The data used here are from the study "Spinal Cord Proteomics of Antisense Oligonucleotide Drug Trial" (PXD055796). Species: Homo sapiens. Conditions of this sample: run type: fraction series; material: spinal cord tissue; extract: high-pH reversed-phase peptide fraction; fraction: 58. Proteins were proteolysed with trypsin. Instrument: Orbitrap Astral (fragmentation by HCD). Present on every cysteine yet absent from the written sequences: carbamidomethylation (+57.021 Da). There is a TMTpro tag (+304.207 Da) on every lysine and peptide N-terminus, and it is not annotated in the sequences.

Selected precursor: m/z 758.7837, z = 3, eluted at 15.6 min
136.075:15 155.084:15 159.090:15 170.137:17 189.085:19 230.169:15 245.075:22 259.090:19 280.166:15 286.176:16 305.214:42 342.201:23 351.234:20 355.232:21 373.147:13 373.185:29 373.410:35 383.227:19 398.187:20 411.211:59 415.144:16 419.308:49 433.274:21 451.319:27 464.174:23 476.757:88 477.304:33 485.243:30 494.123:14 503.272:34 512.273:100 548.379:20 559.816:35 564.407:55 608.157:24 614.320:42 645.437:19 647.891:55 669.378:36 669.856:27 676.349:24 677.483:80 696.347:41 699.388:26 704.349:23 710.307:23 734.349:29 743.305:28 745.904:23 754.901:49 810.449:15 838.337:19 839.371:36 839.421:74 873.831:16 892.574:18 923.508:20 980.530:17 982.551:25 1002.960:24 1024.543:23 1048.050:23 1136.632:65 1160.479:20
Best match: MTSTNLALVFGSALLK - very likely
Mods: only the fixed ones
Calculated mass: 2273.3314 Da
Precursor error: -0.9 ppm
Matched intensity: 19%
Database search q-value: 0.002
Protein match: Rho GTPase-activating protein 36 (ARHGAP36, Q6ZRI8)
Protein positions: 374-389
Taxon: Homo sapiens
Measured neutral mass: 2273.329 Da
Annotated peaks: 305.214 is intact tag; 451.319 is y1; 564.407 is y2; 677.483 is y3; 839.421 is b5; 892.574 is y6; 1136.632 is b8